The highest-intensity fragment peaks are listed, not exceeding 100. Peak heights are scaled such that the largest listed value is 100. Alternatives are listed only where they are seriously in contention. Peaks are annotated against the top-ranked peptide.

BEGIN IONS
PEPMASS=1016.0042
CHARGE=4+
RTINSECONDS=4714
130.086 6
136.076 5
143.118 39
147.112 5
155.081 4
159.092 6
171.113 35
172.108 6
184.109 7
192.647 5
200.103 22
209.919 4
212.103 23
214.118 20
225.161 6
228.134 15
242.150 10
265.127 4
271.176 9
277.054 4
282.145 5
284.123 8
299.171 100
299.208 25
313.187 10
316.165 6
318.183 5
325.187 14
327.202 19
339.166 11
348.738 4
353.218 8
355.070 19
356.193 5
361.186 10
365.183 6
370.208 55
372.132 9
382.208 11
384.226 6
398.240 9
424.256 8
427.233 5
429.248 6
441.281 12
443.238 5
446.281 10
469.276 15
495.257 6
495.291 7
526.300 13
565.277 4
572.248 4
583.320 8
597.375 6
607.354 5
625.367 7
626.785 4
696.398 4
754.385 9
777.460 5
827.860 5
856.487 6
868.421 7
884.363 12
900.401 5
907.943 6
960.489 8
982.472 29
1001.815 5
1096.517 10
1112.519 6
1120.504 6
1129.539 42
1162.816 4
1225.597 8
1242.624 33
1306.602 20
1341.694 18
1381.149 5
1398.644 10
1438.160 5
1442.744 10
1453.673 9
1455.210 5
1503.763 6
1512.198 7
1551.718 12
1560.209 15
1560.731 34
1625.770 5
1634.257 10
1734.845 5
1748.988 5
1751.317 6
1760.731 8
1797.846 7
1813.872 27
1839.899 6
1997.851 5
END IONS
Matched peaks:
y1+ +K: 147.112
y5+: 583.320
y7+ +GN: 754.385
y8+ +N: 868.421
y9+ +N: 982.472
y10+ +F: 1129.539
y10++: 565.277
y11+ +I: 1242.624
y12+ +V: 1341.694
y13+ +T: 1442.744
y16+ +PNC(cam): 1813.872
b2+ +GL: 171.113
b3+ +Q: 299.171
b4+ +A: 370.208
b5+ +V: 469.276
b6+ +G: 526.300
b7+ +V: 625.367
y1-NH3+: 130.086
y3-H2O+: 299.208
y10-NH3+: 1112.519
y11-NH3+: 1225.597
y27-NH3++: 1551.718
b3-NH3+: 282.145
b7-H2O+: 607.354
b9-H2O+: 777.460
a2+: 143.118
a3+: 271.176
a5+: 441.281
a7+: 597.375
int. QA-CO: 172.108
int. PN-CO: 184.109
int. QA: 200.103
int. PN: 212.103
int. VN: 214.118
int. NL: 228.134
int. LQ: 242.150
int. LQA: 313.187
int. GIF: 318.183
int. PNL: 325.187
int. LVN: 327.202
int. QAVG: 356.193
int. PNC(cam): 372.132
int. PNLG: 382.208
int. GLVN: 384.226
int. NLGL: 398.240
int. PNLGL: 495.291
int. PNC(cam)TV: 572.248
Imm-W: 159.092
Peptide call: GLQAVGVGIFPNLGLVNHDC(cam)WPNC(cam)TVIFNNGNHEAVK [0.90]
Modifications: carbamidomethylation on C20 and carbamidomethylation on C24 | Elemental formula: C180H274N52O52S2 | Calculated mass: 4059.9836 Da | Mass error: +1.0 ppm | Share of listed intensity explained: 66% | Protein's organism: Homo sapiens | Measured neutral mass: 4059.988 Da

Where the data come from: Sample from Homo sapiens. Recorded for this sample: clinical group: histologically normal; time: fetal; material: heart; extract: SDS-PAGE gel protein fractionation; method: gel fractionation, LTQ Orbitrap Velos; fraction: 15. Enzyme: trypsin. The fragmentation method was HCD.